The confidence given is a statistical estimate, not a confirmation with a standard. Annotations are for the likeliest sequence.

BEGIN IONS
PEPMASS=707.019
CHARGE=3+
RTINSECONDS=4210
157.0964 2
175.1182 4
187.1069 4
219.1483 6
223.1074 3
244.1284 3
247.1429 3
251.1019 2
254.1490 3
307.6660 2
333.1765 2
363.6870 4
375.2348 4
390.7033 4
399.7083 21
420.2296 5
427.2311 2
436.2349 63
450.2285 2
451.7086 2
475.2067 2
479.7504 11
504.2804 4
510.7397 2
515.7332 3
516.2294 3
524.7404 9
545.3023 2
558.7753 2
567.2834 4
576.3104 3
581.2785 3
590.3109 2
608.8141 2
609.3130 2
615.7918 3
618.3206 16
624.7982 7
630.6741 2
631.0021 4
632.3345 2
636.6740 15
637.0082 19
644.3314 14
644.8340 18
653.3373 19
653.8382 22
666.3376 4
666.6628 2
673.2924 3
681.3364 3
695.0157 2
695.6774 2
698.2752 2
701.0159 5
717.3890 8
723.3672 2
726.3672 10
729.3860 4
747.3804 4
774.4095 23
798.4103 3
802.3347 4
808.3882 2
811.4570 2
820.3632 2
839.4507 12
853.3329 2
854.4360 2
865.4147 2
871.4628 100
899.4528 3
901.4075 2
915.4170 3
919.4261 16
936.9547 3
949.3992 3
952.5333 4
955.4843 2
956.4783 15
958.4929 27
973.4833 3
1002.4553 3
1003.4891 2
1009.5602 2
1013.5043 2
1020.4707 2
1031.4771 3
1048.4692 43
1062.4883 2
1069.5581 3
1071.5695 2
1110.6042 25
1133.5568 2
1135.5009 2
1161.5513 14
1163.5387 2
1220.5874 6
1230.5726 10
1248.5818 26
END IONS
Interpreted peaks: y1 +R at 175.1182, y3 +TV at 375.2348, y4 +E at 504.2804, y5 +N at 618.3206, y6 +V at 717.3890, y7 +G at 774.4095, y8 +P at 871.4628, y8++ at 436.2349, y9 +S at 958.4929, y9++ at 479.7504, y10 +L at 1071.5695, y17++ at 936.9547, b2 +VF at 247.1429, b6 at 747.3804, b8 +GD at 919.4261, b9 +E at 1048.4692, b9++ at 524.7404, b10 +L at 1161.5513, b10++ at 581.2785, b11 +S at 1248.5818, b11++ at 624.7982, b15++ at 808.3882, y4-NH3++ at 244.1284, y8-NH3 at 854.4360, y8-H2O++ at 427.2311, b8-H2O at 901.4075, b9-H2O++ at 515.7332, b9-NH3++ at 516.2294, b11-H2O at 1230.5726, b11-H2O++ at 615.7918, a2 at 219.1483, a9 at 1020.4707, a10 at 1133.5568, a11 at 1220.5874, parent-H2O+++ at 701.0159, internal GV at 157.0964, internal PGV at 254.1490
Best match: VFTRENGDELSPGVNETVR, confident
Intensity explained: 58%
Bonds covered: 12 of 18
Stretches of unproven order: V1-F2, T3-N6, G7-D8, T17-V18

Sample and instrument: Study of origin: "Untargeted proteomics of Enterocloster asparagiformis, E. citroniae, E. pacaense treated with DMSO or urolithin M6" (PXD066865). Sample details: material: cell lysate; treatment: vehicle (DMSO); time: 4 h. Proteins were cut into peptides with trypsin. The measurements were made on Orbitrap Fusion.